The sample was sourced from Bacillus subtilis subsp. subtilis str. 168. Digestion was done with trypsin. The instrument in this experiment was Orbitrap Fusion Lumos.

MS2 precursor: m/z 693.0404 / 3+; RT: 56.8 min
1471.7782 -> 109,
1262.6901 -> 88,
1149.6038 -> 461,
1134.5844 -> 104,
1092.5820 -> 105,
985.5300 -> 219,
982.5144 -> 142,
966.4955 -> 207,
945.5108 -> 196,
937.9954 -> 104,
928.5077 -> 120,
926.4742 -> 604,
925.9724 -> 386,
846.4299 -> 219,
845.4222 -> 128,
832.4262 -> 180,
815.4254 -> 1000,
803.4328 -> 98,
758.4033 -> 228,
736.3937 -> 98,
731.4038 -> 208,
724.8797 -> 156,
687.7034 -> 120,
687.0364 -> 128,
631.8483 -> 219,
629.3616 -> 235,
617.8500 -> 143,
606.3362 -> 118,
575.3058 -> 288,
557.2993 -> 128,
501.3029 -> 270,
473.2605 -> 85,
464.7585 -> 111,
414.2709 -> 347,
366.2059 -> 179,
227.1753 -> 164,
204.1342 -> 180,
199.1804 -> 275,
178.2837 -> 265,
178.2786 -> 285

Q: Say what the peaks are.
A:
204.1342 y2
414.2709 y4
501.3029 y5
629.3616 y6
758.4033 y7
815.4254 y8
928.5077 y9
464.7585 y9^2+
985.5300 y10
1471.7782 y14
736.3937 y14^2+
925.9724 y17^2+
982.5144 y18^2+
227.1753 b2
606.3362 b5
945.5108 b8
473.2605 b8^2+
1092.5820 b9
1149.6038 b10
575.3058 b10^2+
1262.6901 b11
631.8483 b11^2+
724.8797 b13^2+
832.4262 b15^2+
199.1804 a2
687.0364 p-H2O^3+
926.4742 y17^2+ isotope

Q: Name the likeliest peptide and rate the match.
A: ILNQHPLEFGLGEQSPLGK (prob. 0.99)

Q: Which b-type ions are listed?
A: b2, b5, b8, b9, b10, b11, b13 and b15.

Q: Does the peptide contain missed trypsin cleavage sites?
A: No, none.